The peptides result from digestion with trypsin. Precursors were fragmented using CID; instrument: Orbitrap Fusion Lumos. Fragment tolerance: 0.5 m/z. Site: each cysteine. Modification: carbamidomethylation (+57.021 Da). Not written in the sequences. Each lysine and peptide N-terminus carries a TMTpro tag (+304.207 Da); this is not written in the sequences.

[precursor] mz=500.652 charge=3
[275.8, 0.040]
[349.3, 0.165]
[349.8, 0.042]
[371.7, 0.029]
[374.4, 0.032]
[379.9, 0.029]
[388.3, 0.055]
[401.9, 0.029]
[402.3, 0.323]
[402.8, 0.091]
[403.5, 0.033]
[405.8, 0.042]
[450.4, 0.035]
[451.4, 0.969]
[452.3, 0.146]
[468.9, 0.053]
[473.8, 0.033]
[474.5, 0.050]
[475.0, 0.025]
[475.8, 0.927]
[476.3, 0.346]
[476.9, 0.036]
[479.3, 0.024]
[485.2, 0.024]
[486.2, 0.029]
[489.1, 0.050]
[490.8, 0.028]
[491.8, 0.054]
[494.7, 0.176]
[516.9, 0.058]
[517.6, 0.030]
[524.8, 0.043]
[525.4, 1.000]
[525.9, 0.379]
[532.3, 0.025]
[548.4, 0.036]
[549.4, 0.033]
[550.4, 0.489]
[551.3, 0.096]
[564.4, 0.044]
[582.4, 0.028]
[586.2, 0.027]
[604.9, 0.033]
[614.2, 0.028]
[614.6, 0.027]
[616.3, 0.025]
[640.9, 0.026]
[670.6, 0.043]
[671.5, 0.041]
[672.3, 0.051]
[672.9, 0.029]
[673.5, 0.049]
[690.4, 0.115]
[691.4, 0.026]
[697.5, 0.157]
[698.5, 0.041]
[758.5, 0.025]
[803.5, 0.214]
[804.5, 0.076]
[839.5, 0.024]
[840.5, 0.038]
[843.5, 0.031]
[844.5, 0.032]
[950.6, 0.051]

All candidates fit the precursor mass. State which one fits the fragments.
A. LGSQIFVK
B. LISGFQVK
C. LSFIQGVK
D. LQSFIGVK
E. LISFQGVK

A (LGSQIFVK). Counting the matched b and y ions gives 10 for A, 5 for B, 4 for C, 4 for D and 5 for E.

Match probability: 0.99
Identified fragments:
y3 2+	349.3
b5 2+	402.3
y4 2+	405.8
y1	451.4
y1 isotope	452.3
b6 2+	475.8
prec-H2O 3+	494.7
b7 2+	525.4
y2	550.4
y2 isotope	551.3
b4	690.4
b4 isotope	691.4
y3	697.5
y3 isotope	698.5
b5	803.5
b5 isotope	804.5
b6	950.6